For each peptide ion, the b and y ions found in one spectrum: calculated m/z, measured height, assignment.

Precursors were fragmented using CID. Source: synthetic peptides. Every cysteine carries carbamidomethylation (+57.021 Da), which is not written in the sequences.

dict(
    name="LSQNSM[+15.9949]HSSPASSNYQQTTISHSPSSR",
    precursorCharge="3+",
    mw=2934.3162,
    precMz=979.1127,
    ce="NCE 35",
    ions=[(757.359,100,"y7"),(1061.493,47,"y20^2"),(533.268,45,"y5"),(1072.538,45,"y10"),(1130.023,42,"y21^2"),(870.443,34,"y8"),(1017.977,34,"y19^2"),(446.236,32,"y4"),(670.327,29,"y6"),(1245.551,29,"b23^2"),(971.490,26,"y9"),(1200.597,24,"y11"),(890.416,21,"y16^2"),(901.383,21,"b8"),(1202.035,18,"b22^2"),(814.351,13,"b7"),(846.900,13,"y15^2"),(1156.505,13,"b11"),(1247.057,13,"y23^2"),(1328.655,13,"y12"),(746.363,11,"y13^2"),(803.384,11,"y14^2"),(988.415,11,"b9"),(804.341,8,"b15^2"),(925.935,8,"y17^2"),(1203.541,8,"y22^2"),(1304.078,8,"y24^2"),(536.773,5,"y10^2"),(868.371,5,"b16^2"),(932.400,5,"b17^2"),(1243.537,5,"b12"),(1330.569,5,"b13"),(1444.612,5,"b14"),(1607.675,5,"b15"),(600.802,3,"y11^2"),(664.831,3,"y12^2"),(677.292,3,"b6"),(722.810,3,"b14^2"),(1033.448,3,"b19^2"),(1089.990,3,"b20^2"),(1381.109,3,"b26^2"),(1491.719,3,"y13"),(1735.734,3,"b16")]
)

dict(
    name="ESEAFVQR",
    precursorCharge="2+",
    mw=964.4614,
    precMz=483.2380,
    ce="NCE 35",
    ions=[(402.246,100,"y3"),(549.314,62,"y4"),(303.178,61,"y2"),(620.352,19,"y5"),(175.119,12,"y1"),(749.394,6,"y6"),(375.201,4,"y6^2"),(417.162,3,"b4"),(564.230,3,"b5"),(346.124,2,"b3"),(663.298,2,"b6"),(791.357,2,"b7"),(217.082,1,"b2")]
)

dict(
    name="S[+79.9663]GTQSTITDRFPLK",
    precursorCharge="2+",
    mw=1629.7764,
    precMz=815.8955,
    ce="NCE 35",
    ions=[(732.396,100,"y13^2"),(660.419,72,"y5"),(1274.541,26,"b11"),(876.494,24,"y7"),(653.362,22,"y11^2"),(703.886,22,"y12^2"),(357.250,20,"y3"),(775.446,20,"y6"),(1177.658,14,"y10"),(589.332,11,"y10^2"),(637.774,9,"b11^2"),(504.318,8,"y4"),(686.301,8,"b12^2"),(971.372,8,"b9"),(989.578,8,"y8"),(1090.625,7,"y9"),(1484.678,7,"b13"),(1127.473,6,"b10"),(742.843,3,"b13^2"),(541.165,2,"b5"),(755.297,2,"b7"),(260.197,1,"y2"),(454.133,1,"b4"),(545.816,1,"y9^2")]
)

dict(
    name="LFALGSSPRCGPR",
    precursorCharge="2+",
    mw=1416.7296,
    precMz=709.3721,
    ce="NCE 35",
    ions=[(645.325,100,"y5"),(332.197,91,"b3"),(261.160,87,"b2"),(489.224,48,"y4"),(676.366,48,"b7"),(973.463,39,"y9"),(579.296,35,"y11^2"),(929.520,35,"b9"),(652.830,30,"y12^2"),(487.235,26,"y9^2"),(329.193,22,"y3"),(371.693,22,"y6^2"),(1243.625,22,"b12"),(415.208,17,"y7^2"),(543.777,17,"y10^2"),(545.279,17,"b10^2"),(742.378,17,"y6"),(916.442,17,"y8"),(502.302,13,"b5"),(622.316,13,"b12^2"),(829.410,13,"y7"),(1086.547,13,"y10"),(1157.584,13,"y11"),(272.172,9,"y2"),(445.281,9,"b4"),(458.725,9,"y8^2"),(589.334,9,"b6"),(1089.551,9,"b10"),(1146.572,9,"b11")]
)

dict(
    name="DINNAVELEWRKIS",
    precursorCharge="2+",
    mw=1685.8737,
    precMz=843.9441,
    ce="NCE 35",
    ions=[(791.423,100,"b13^2"),(1060.579,33,"y8"),(786.431,31,"y13^2"),(689.409,24,"y5"),(1159.647,22,"y9"),(931.536,19,"y7"),(729.889,18,"y12^2"),(818.452,18,"y6"),(528.241,17,"b5"),(1340.659,9,"b11"),(503.330,7,"y4"),(1230.684,7,"y10"),(672.867,6,"y11^2"),(998.479,6,"b9"),(627.310,5,"b6"),(734.881,5,"b12^2"),(756.352,5,"b7"),(1468.754,4,"b12"),(670.833,3,"b11^2"),(869.436,3,"b8"),(343.161,2,"b3"),(347.229,2,"y3"),(457.204,2,"b4"),(466.272,2,"y7^2"),(1184.558,2,"b10"),(1344.727,2,"y11"),(1458.770,1,"y12")]
)